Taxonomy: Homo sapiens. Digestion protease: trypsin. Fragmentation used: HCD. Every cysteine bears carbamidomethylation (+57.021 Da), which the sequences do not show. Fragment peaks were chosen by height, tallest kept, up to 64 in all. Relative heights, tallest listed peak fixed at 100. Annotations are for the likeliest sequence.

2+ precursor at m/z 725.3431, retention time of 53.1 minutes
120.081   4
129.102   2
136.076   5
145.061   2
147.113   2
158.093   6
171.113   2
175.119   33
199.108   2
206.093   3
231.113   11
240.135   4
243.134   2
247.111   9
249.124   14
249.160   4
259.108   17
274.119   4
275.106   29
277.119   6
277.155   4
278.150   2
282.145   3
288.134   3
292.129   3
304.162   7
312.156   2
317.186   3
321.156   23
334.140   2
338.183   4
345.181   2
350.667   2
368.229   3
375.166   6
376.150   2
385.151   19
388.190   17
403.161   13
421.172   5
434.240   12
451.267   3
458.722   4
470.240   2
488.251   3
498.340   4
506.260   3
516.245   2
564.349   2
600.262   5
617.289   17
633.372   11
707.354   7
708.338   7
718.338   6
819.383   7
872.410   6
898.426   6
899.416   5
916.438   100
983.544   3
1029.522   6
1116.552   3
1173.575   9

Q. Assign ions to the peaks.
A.
| m/z | ion |
|---|---|
| 175.119 | y1 +R |
| 304.162 | y2 +Q[Deamidated] |
| 617.289 | y5 +PSE |
| 718.338 | y6 +T |
| 819.383 | y7 +T |
| 916.438 | y8 +P |
| 458.722 | y8++ |
| 1029.522 | y9 +L |
| 1116.552 | y10 +S |
| 1173.575 | y11 +G |
| 277.119 | b2 +EF |
| 334.140 | b3 +G |
| 421.172 | b4 +S |
| 158.093 | y1-NH3 |
| 600.262 | y5-NH3 |
| 350.667 | y6-H2O++ |
| 898.426 | y8-H2O |
| 899.416 | y8-NH3 |
| 506.260 | y9-H2O++ |
| 259.108 | b2-H2O |
| 403.161 | b4-H2O |
| 516.245 | b5-H2O |
| 249.124 | a2 |
| 145.061 | int(GS) |
| 171.113 | int(PT-CO) |
| 199.108 | int(PT) |
| 274.119 | int(FGS-H2O) |
| 292.129 | int(FGS) |
| 120.081 | immonium F |

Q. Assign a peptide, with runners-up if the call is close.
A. EFGSLPTTPSEQ[Deamidated]R
Estimated confidence: 90%